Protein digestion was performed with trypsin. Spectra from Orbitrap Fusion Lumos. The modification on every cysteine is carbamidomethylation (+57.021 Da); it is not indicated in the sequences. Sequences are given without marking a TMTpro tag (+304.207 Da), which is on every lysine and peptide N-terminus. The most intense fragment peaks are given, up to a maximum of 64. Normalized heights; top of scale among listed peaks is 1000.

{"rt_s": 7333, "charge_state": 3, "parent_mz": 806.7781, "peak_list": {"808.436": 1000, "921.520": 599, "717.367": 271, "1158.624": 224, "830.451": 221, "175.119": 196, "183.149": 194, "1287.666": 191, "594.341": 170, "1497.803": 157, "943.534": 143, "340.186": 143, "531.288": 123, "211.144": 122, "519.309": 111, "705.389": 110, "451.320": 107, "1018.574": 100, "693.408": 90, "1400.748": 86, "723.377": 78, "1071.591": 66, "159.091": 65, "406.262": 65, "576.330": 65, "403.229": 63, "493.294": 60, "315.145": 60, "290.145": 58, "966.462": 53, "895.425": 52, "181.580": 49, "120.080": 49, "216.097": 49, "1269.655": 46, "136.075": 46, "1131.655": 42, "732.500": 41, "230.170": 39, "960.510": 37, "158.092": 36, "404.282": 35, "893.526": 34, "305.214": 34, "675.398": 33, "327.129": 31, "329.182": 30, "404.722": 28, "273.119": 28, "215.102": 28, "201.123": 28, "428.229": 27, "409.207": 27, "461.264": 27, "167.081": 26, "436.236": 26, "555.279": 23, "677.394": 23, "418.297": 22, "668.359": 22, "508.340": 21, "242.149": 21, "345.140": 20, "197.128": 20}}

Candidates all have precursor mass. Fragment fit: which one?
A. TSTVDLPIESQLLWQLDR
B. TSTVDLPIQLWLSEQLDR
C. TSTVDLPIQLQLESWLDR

TSTVDLPIESQLLWQLDR, listed as A. Matched b and y ions per candidate: 20 for A, 15 for B and 14 for C.

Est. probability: 99%
Peaks accounted for: 808.436: b5+; 921.520: b6+; 717.367: y5+; 1158.624: y9+; 830.451: y6+; 175.119: y1+; 183.149: internal-LP-CO; 1287.666: y10+; 594.341: b3+; 1497.803: y12+; 943.534: y7+; 340.186: internal-PIE; 531.288: y4+; 211.144: internal-LP; 1018.574: b7+; 693.408: b4+; 1400.748: y11+; 1071.591: y8+; 159.091: imm. W; 406.262: b1+; 576.330: b3-H2O+; 403.229: y3+; 493.294: b2+; 315.145: internal-WQ; 290.145: y2+; 216.097: internal-SQ; 1269.655: y10-H2O+; 1131.655: b8+; 158.092: y1-NH3+; 893.526: a6+; 305.214: cleaved tag; 675.398: b4-H2O+; 327.129: internal-ESQ-H2O; 329.182: internal-SQL; 273.119: y2-NH3+; 215.102: internal-VD; 201.123: internal-TV; 428.229: internal-LWQ; 555.279: internal-PIESQ; 668.359: internal-PIESQL; 242.149: internal-QL; 345.140: internal-ESQ